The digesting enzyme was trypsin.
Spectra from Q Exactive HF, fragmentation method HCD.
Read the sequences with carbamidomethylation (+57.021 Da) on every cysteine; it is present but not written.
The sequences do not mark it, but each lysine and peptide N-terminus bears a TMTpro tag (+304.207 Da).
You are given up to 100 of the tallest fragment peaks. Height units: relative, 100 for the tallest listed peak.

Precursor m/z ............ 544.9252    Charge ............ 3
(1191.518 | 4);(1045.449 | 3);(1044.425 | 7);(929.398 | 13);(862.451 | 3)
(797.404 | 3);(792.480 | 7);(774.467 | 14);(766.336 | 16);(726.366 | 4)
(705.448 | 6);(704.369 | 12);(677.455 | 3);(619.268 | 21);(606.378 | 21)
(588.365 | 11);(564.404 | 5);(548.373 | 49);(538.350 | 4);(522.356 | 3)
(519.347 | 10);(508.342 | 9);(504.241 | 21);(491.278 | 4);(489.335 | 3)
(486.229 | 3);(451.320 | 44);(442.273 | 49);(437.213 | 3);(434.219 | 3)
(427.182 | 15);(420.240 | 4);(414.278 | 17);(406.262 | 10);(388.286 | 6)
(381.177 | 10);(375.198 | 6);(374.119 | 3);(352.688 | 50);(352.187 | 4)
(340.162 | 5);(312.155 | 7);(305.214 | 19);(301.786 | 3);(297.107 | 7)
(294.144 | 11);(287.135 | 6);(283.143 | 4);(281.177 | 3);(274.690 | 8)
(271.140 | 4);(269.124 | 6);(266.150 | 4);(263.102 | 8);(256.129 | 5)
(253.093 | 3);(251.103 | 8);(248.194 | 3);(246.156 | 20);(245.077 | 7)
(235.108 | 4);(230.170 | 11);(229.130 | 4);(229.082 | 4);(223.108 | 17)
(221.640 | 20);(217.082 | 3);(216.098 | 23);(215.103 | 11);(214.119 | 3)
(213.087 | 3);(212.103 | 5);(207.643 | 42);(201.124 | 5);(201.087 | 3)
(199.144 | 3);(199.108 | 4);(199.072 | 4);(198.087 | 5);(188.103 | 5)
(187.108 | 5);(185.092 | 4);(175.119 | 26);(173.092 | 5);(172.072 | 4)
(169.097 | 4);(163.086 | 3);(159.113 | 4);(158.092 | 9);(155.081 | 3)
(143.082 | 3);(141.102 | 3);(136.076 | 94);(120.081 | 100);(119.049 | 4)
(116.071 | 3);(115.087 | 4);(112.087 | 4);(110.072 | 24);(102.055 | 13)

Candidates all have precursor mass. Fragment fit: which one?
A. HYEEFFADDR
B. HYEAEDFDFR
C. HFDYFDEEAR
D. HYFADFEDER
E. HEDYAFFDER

C = HFDYFDEEAR.

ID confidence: 99%
Interpreted peaks:
102.055	imm(E)
110.072	imm(H)
112.087	imm(R-NH3)
120.081	imm(F)
136.076	imm(Y)
158.092	y1-NH3
173.092	EA-CO internal
175.119	y1
188.103	y3++
201.087	EA internal
217.082	DE-CO internal
221.640	b1++
229.130	y2-NH3
235.108	FD-CO internal
245.077	DE internal
246.156	y2
263.102	FD internal
305.214	tag ion
352.688	b3++
374.119	DEE internal
375.198	y3
414.278	a1
434.219	b4++
442.273	b1
486.229	y4-H2O
504.241	y4
619.268	y5
704.369	b3
766.336	y6
929.398	y7
1044.425	y8